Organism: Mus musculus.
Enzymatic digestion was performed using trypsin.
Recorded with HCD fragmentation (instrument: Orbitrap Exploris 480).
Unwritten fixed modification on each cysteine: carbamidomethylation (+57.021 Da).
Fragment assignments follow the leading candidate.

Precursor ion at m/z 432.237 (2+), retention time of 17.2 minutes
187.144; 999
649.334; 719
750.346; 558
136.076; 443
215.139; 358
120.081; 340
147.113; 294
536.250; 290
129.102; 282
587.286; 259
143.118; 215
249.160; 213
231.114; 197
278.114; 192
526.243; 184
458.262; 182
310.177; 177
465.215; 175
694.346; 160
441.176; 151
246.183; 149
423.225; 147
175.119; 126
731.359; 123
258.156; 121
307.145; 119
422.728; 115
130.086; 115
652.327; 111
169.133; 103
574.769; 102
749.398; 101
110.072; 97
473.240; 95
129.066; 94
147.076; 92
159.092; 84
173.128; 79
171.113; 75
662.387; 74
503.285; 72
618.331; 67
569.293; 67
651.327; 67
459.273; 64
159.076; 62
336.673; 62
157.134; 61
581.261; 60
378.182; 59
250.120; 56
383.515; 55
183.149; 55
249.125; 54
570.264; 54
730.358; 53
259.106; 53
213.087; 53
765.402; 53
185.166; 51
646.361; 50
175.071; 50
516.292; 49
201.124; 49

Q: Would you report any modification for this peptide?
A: No, none.

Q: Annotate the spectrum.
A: y1 +K 147.11, y2 +C 307.15, y3 +A 378.18, y4 +S 465.22, y5 +A 536.25, y6 +L 649.33, b2 +TL 215.14, y1-H2O 129.10, y1-NH3 130.09, a2 187.14

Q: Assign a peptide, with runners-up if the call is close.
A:
1) TLLASACK, probability 0.99

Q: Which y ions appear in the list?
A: y1, y2, y3, y4, y5 and y6.

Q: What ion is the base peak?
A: The signal at m/z 187.144 is annotated a2: the first 2 residues (TL), charge 1+, minus CO.

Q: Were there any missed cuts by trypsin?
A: There are none.